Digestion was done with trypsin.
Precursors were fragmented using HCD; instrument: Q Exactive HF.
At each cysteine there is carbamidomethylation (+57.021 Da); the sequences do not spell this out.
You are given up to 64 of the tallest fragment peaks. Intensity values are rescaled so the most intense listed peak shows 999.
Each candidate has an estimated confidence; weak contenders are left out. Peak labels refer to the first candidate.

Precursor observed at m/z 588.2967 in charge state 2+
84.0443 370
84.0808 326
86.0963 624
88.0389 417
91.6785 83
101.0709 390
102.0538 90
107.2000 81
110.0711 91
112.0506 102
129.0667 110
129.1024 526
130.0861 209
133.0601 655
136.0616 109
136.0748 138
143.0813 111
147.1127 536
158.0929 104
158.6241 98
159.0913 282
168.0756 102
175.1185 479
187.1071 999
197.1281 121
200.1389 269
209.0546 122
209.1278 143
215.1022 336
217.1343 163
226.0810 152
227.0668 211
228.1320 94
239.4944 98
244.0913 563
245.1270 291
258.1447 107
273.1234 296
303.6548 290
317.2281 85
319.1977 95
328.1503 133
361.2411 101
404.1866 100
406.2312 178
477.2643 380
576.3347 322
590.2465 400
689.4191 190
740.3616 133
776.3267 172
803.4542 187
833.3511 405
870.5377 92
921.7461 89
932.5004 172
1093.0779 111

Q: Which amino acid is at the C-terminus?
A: Lysine, K.

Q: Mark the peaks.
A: 147.1127 (y1 +K), 319.1977 (y3 +TA), 406.2312 (y4 +S), 477.2643 (y5 +A), 576.3347 (y6 +V), 689.4191 (y7 +L), 803.4542 (y8 +N), 932.5004 (y9 +E), 244.0913 (b2 +DQ), 129.1024 (y1-H2O), 130.0861 (y1-NH3), 200.1389 (y2-H2O), 226.0810 (b2-H2O), 227.0668 (b2-NH3), 88.0389 (a1), 258.1447 (internal VAS), 84.0443 (imm(E-H2O)), 84.0808 (imm(K-NH3)), 86.0963 (imm(L/I)), 101.0709 (imm(Q)), 102.0538 (imm(E))

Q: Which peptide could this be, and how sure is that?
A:
1. DQENLVASTAK | 99%

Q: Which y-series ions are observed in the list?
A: y1, y3, y4, y5, y6, y7, y8 and y9.

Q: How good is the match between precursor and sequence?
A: Theory gives m/z 588.2988; the error is then -3.5 ppm.

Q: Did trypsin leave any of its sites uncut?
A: No missed sites.